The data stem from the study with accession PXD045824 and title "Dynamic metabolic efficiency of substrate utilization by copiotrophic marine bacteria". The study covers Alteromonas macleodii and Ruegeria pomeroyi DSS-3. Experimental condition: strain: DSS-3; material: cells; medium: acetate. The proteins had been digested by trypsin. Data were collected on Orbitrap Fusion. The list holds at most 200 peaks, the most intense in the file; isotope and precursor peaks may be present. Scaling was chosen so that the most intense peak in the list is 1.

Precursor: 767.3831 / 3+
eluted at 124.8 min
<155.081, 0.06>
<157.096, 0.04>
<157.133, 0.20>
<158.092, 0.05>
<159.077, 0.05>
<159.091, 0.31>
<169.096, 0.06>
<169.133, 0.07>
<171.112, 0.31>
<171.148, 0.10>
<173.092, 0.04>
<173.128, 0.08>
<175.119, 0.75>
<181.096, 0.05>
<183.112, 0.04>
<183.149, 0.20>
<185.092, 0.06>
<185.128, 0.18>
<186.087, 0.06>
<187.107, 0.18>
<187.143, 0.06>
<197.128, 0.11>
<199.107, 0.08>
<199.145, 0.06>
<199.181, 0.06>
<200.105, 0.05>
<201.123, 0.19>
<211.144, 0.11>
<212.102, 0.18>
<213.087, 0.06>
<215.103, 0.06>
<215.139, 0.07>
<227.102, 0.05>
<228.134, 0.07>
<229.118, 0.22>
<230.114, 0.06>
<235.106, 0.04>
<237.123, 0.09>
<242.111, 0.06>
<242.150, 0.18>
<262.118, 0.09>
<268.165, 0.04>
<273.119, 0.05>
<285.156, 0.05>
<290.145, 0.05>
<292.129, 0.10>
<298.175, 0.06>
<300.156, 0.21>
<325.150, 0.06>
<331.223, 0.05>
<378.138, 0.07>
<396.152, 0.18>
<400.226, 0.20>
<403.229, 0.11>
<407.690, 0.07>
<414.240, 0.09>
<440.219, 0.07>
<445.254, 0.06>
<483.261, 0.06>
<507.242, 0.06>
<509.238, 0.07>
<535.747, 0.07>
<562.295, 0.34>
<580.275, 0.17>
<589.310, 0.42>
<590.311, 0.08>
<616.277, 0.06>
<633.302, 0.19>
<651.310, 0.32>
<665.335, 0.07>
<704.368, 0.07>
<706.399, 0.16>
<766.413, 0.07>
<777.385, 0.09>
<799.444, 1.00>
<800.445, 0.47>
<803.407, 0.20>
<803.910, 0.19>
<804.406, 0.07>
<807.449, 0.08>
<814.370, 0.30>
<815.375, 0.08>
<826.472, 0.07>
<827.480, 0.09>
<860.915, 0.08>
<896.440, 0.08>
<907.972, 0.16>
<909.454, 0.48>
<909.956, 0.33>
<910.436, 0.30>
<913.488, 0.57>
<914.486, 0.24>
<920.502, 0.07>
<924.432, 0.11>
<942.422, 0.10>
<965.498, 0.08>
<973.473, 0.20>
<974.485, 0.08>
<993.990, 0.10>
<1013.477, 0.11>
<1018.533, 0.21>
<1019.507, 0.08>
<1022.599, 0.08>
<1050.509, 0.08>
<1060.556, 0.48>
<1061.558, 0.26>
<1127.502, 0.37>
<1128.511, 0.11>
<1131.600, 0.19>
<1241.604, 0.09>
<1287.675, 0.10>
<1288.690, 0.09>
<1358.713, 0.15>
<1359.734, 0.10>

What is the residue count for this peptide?
Peptide length = 20 residues.

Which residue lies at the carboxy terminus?
Arginine (R)

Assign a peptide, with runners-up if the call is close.
EEHLAAYQAGGLFNPLWLDR
Confidence: 0.99

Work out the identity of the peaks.
internal LA-CO (157.133), y1-NH3 (158.092), Imm-W (159.091), internal GL (171.112), y1 (175.119), internal PL-CO (183.149), internal LA (185.128), internal AGG (186.087), internal QA (200.105), internal LD-CO (201.123), internal PL (211.144), internal NP (212.102), internal GGL (228.134), internal LD (229.118), internal AY (235.106), internal FN (262.118), y2-NH3 (273.119), y2 (290.145), internal YQ (292.129), b3-H2O (378.138), b3 (396.152), y6++ (400.226), y3 (403.229), b7++ (407.690), b9++ (507.242), b4 (509.238), b10++ (535.747), b5 (580.275), y4 (589.310), y4 isotope (590.311), b6-H2O (633.302), b6 (651.310), y6 (799.444), y6 isotope (800.445), b7 (814.370), b7 isotope (815.375), y7 (913.488), y7 isotope (914.486), b8-H2O (924.432), b8 (942.422), b9 (1013.477), y8 (1060.556), y8 isotope (1061.558), b11 (1127.502), b11 isotope (1128.511), y11 (1287.675), y12 (1358.713)

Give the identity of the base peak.
Identity of m/z 799.444: y6 - the last 6 residues (PLWLDR), charge 1+.

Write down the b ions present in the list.
b3, b4, b5, b6, b7, b8, b9, b10 and b11.

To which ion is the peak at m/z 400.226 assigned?
What appears at m/z 400.226 is y6++, namely the last 6 residues (PLWLDR), charge 2+.

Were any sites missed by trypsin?
None present.